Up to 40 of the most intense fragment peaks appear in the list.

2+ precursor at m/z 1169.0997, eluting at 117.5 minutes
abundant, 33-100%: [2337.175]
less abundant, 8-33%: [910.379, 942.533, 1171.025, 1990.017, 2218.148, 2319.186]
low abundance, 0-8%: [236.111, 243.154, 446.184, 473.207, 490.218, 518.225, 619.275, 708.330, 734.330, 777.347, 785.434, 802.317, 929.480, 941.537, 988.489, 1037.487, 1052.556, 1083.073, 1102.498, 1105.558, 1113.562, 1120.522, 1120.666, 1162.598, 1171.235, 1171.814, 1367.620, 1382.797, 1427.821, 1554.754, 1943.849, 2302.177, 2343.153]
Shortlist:
* TATESFASDPILYRPVAVALDT	90%
Modified residues: none
Mass error: -2.2 ppm
Backbone bonds with an ion: 9 of 21
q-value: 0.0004
From protein: Pyruvate kinase PKM (PKM, P14618)
Residues: 93-114
Precursor neutral mass: 2336.185 Da
Order not fixed by the main ion series: T1-A2, T3-S5, F6-A7, S8-D9, P10-I11, L12-Y13, P15-A19, L20-D21
Peak identities:
- b19, 1990.017
- b9, 910.379
- b21, 2218.148
- b11-H2O, 1102.498
- b7, 708.330
- b11, 1120.522
- b6-H2O, 619.275
- y8, 785.434
- y13, 1427.821
- y9, 941.537
- b8-H2O, 777.347
- y20++, 1083.073
- b5, 490.218

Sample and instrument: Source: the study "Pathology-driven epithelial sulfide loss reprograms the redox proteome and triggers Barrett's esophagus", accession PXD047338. The sample was prepared from Homo sapiens. Recorded for this sample: material: esophageal biopsy. Digestion enzyme: trypsin. Mass spectrometer used: timsTOF Pro 2.